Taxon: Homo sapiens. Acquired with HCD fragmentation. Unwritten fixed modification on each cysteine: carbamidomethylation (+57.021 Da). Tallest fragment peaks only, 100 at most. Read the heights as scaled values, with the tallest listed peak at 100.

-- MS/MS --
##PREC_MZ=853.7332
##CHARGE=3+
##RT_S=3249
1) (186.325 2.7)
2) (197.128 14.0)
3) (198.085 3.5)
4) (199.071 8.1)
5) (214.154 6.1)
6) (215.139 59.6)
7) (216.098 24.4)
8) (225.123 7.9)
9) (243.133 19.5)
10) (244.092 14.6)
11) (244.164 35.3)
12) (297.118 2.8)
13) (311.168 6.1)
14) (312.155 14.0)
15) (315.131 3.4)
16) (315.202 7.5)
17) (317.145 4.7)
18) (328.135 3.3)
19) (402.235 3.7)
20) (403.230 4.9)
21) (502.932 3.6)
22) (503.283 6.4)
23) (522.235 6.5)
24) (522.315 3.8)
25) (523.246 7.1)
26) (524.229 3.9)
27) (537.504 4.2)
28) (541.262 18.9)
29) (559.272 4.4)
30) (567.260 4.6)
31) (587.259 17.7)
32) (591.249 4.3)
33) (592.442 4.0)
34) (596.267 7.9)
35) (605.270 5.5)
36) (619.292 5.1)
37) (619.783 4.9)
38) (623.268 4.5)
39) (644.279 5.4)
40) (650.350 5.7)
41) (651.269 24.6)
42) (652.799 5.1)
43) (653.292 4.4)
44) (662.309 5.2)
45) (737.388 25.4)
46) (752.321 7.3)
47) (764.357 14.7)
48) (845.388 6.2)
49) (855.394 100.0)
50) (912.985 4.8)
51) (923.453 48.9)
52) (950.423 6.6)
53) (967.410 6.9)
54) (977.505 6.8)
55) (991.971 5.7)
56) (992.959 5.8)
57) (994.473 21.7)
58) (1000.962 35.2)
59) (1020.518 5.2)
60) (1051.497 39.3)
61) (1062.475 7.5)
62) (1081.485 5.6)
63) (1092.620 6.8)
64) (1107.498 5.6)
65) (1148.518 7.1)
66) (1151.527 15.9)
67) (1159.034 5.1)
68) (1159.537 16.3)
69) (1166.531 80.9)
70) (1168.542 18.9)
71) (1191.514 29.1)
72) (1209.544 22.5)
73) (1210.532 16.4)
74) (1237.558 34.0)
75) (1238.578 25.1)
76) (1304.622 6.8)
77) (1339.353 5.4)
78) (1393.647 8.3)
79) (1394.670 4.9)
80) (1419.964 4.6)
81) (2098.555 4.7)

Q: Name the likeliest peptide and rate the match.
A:
#1 ELSQTPGHTEELAN[Deamidated]GAADSFTSAPK (very high)

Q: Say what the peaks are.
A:
  244.16 y2
  315.20 y3
  402.24 y4
  503.28 y5
  650.35 y6
  737.39 y7
  923.45 y9
  994.47 y10
  1051.50 y11
  1166.53 y12
  1237.56 y13
  619.29 y13++
  855.39 y17++
  1000.96 y20++
  1159.03 y23++
  243.13 b2
  559.27 b5
  1209.54 b11
  605.27 b11++
  1393.65 b13
  1148.52 y12-H2O
  991.97 y20-H2O++
  225.12 b2-H2O
  312.16 b3-H2O
  541.26 b5-H2O
  1062.48 b10-H2O
  1191.51 b11-H2O
  596.27 b11-H2O++
  1304.62 b12-H2O
  652.80 b12-H2O++
  653.29 b12-NH3++
  845.39 b17-H2O++
  215.14 a2
  198.09 SQ-H2O internal
  216.10 SQ internal
  244.09 AN[Deamidated]G internal
  315.13 AN[Deamidated]GA internal
  317.15 SQT internal
  651.27 PGHTEE internal

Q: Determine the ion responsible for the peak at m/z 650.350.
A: The peak at m/z 650.350 is assigned to y6, which represents the last 6 residues (FTSAPK), charge 1+.

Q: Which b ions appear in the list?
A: b2, b5, b11 and b13.